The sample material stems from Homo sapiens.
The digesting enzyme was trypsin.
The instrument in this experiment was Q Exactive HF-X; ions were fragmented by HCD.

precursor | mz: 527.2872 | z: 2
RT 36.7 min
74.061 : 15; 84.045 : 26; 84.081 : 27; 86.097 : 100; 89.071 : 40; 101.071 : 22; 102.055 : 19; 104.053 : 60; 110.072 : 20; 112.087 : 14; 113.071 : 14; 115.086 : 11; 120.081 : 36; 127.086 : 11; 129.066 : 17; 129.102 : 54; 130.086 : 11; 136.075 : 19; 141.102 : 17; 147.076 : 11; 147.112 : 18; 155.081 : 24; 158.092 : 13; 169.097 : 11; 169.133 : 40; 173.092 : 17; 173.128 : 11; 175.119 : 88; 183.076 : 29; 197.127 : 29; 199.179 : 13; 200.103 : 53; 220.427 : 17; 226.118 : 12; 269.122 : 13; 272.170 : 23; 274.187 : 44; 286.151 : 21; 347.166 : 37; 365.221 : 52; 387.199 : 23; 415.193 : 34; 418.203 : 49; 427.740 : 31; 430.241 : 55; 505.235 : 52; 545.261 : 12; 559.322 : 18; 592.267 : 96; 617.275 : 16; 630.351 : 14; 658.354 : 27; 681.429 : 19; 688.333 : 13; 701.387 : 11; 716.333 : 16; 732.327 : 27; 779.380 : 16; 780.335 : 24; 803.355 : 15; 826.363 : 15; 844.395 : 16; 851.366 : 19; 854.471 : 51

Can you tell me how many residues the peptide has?
10 residues.

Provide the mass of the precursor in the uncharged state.
Using (m/z − 1.00728) × 2, the mass is 1052.560 Da.

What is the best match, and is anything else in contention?
AQPVLDPTGR
Probability: 99%

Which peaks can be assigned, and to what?
74.061 imm(T), 84.045 imm(Q-NH3), 86.097 imm(L/I), 101.071 imm(Q), 112.087 imm(R-NH3), 158.092 y1-NH3, 175.119 y1, 183.076 b2-NH3, 200.103 b2, 427.740 y8^2+, 430.241 y4, 658.354 y6, 854.471 y8

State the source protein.
Regulator of telomere elongation helicase 1 (RTEL1, Q9NZ71), residues 990 to 999.

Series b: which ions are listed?
b2.

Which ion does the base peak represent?
m/z 86.097 is identified as imm(L/I), representing the immonium ion of leucine or isoleucine.